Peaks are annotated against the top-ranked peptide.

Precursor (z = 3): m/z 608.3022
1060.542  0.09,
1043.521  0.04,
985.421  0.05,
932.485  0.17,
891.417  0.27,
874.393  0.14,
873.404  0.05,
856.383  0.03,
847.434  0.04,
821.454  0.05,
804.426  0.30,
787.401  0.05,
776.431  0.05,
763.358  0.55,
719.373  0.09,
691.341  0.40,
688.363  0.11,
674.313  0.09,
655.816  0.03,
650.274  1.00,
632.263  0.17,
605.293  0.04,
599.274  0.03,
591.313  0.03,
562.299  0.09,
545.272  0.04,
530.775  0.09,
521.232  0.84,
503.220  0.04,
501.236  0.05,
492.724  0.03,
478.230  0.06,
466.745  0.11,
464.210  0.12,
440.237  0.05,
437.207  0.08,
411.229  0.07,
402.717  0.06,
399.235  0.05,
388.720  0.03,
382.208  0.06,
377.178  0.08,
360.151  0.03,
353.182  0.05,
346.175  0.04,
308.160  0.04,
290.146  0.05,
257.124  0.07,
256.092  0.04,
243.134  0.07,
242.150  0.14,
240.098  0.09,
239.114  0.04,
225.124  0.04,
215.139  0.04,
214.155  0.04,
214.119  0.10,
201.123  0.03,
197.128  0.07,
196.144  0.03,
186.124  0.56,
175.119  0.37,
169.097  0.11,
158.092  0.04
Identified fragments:
m/z 175.12: y(1)+ +R
m/z 290.15: y(2)+ +D
m/z 377.18: y(3)+ +S
m/z 464.21: y(4)+ +S
m/z 521.23: y(5)+ +G
m/z 650.27: y(6)+ +E
m/z 763.36: y(7)+ +L
m/z 891.42: y(8)+ +Q
m/z 214.12: b(2)+ +NV
m/z 399.24: b(3)+ +K[+57.0215]
m/z 562.30: b(4)+ +Y
m/z 691.34: b(5)+ +E
m/z 346.18: b(5)++
m/z 804.43: b(6)+ +L
m/z 402.72: b(6)++
m/z 932.49: b(7)+ +Q
m/z 466.75: b(7)++
m/z 1060.54: b(8)+ +Q
m/z 530.78: b(8)++
m/z 158.09: y(1)-NH3+
m/z 360.15: y(3)-NH3+
m/z 503.22: y(5)-H2O+
m/z 632.26: y(6)-H2O+
m/z 873.40: y(8)-H2O+
m/z 874.39: y(8)-NH3+
m/z 437.21: y(8)-H2O++
m/z 501.24: y(9)-H2O++
m/z 382.21: b(3)-NH3+
m/z 545.27: b(4)-NH3+
m/z 674.31: b(5)-NH3+
m/z 787.40: b(6)-NH3+
m/z 1043.52: b(8)-NH3+
m/z 186.12: a(2)+
m/z 776.43: a(6)+
m/z 214.16: int(LQ-CO)
m/z 215.14: int(EL-CO)
m/z 225.12: int(EL-H2O)
m/z 242.15: int(LQ)
m/z 243.13: int(EL)
m/z 257.12: int(QQ)
m/z 478.23: int(K[+57.0215]YE)
m/z 591.31: int(K[+57.0215]YEL)
Likeliest peptide: NVK[+57.0215]YELQQLEGSSDR
Chance of being right: 0.90
PTMs: carbamidomethylation on K3
Chemical formula: C76H123N23O29
Calculated monoisotopic mass: 1821.8857 Da
Precursor mass error: -0.5 ppm
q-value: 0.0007
Protein's organism: Homo sapiens
Order not shown by the fragments: N1-V2

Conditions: The sample material stems from Homo sapiens. Conditions of this sample: material: purified recombinant MRN complex with ATM and DNA; strain: Expi293F (expression host); treatment: BS3 crosslinking with 80 bp dsDNA, ATP and ATM; extract: in-gel trypsin digest. Digestion: trypsin. The instrument in this experiment was Orbitrap Exploris 480. The software merged each recognised isotope cluster into one peak at charge 1.